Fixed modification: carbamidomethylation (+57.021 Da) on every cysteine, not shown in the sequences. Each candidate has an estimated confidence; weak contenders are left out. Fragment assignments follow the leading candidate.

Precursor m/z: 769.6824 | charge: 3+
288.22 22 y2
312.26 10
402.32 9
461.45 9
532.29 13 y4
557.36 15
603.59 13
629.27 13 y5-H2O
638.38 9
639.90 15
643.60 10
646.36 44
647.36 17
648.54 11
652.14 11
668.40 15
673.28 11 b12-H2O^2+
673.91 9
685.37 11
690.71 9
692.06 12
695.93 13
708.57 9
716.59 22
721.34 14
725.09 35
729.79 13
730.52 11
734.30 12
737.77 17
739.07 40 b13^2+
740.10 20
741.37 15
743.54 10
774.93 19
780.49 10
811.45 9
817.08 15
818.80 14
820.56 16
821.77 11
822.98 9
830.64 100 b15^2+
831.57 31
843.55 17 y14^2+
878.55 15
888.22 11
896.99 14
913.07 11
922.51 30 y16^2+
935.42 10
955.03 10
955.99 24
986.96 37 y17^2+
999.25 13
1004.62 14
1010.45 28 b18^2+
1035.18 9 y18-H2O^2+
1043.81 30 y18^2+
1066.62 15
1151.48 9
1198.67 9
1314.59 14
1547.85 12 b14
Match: GYDQSAYDGKDYIALN(+0.98)EDLR - 20% / GYDQ(+0.98)SAYDGKDYIALNEDLR - 10%
The site of the modification is ambiguous.
Neutral mass: 2306.025 Da

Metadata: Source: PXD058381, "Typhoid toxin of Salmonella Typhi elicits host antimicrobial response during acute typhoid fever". The sample was taken from Homo sapiens. Conditions of this sample: material: blood plasma, immunodepleted of 14 abundant proteins. Digestion was done with trypsin. Which instrument and fragmentation? LTQ Orbitrap Elite and CID. Expect fragment mass errors of up to 0.5 m/z.